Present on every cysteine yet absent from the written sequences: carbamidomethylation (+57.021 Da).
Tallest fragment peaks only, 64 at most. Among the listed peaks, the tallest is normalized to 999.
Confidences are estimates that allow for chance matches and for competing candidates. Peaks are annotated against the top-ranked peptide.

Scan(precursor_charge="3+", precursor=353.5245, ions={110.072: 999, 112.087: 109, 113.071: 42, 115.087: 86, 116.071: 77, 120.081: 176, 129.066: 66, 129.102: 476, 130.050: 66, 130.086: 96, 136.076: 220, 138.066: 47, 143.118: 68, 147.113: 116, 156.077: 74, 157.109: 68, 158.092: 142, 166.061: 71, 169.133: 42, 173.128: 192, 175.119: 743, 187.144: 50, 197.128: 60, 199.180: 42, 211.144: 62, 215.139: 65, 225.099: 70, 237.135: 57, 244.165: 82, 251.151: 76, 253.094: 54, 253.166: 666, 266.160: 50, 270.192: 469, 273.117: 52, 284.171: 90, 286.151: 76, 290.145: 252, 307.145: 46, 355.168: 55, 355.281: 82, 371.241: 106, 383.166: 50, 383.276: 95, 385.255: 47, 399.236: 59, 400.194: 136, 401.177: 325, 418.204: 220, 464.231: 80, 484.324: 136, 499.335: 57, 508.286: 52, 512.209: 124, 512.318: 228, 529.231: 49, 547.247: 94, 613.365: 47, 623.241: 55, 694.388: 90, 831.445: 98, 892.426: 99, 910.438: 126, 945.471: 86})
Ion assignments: [(175.119, "y1 +R"), (290.145, "y2 +D"), (418.204, "y3 +Q"), (547.247, "y4 +E"), (945.471, "y7 +RLE"), (270.192, "b2 +LR"), (383.276, "b3 +L"), (512.318, "b4 +E"), (157.109, "y1-H2O"), (158.092, "y1-NH3"), (273.117, "y2-NH3"), (400.194, "y3-H2O"), (401.177, "y3-NH3"), (529.231, "y4-H2O"), (464.231, "y7-H2O 2+"), (253.166, "b2-NH3"), (355.281, "a3"), (484.324, "a4"), (399.236, "internal-RLE"), (112.087, "imm(R-NH3)")]
Rank 1: LRLEEQDR (confidence 0.99)
Formula: C43H75N15O16
Precursor mass error: +0.0 ppm
Explained intensity: 46%
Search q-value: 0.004
Precursor neutral mass: 1057.552 Da

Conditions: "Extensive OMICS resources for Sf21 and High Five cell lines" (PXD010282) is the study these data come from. Species in the dataset: Spodoptera frugiperda and Trichoplusia ni. The sample: strain: Sf21; material: cells; extract: tryptic peptides, high pH reversed-phase prefractionated; method: MaxQuant Andromeda peak list, HCD FTMS. The proteins underwent trypsin digestion. The software merged each recognised isotope cluster into one peak at charge 1.